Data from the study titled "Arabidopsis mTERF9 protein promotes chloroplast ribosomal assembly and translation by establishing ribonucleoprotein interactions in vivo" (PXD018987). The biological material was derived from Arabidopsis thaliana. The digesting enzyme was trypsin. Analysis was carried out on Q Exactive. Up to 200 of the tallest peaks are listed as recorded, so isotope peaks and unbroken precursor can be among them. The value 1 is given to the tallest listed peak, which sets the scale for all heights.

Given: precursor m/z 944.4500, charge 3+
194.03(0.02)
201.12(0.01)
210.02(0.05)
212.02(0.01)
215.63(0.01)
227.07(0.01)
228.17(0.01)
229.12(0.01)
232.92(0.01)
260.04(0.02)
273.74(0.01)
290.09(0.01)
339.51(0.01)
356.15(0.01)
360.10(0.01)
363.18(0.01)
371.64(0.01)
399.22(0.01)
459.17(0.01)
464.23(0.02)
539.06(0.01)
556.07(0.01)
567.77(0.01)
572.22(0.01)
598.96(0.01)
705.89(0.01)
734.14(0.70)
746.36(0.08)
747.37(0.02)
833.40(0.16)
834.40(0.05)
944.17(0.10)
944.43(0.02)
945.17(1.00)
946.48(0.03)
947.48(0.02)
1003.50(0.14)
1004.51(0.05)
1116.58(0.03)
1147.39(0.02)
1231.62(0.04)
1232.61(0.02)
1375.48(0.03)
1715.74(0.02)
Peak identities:
y3: 363.18
y4: 464.23
y7: 746.36
y8: 833.40
y9: 946.48
y10: 1003.50
y11: 1116.58
y12: 1231.62
b15: 1715.74
int. PEE: 356.15
int. DED: 360.10
int. LDLG: 399.22
int. DDLD: 459.17
int. PEESE: 572.22
y7 M+1: 747.37
y8 M+1: 834.40
y9 M+1: 947.48
y10 M+1: 1004.51
y12 M+1: 1232.61
Peptide candidates: {"IVKPEESETDEDDLDLGISPNATSEK": 0.90}
Modifications: none
Backbone bonds with an ion: 8 of 25
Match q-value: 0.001
Measured neutral mass: 2830.328 Da
Termini: one end was not made by the enzyme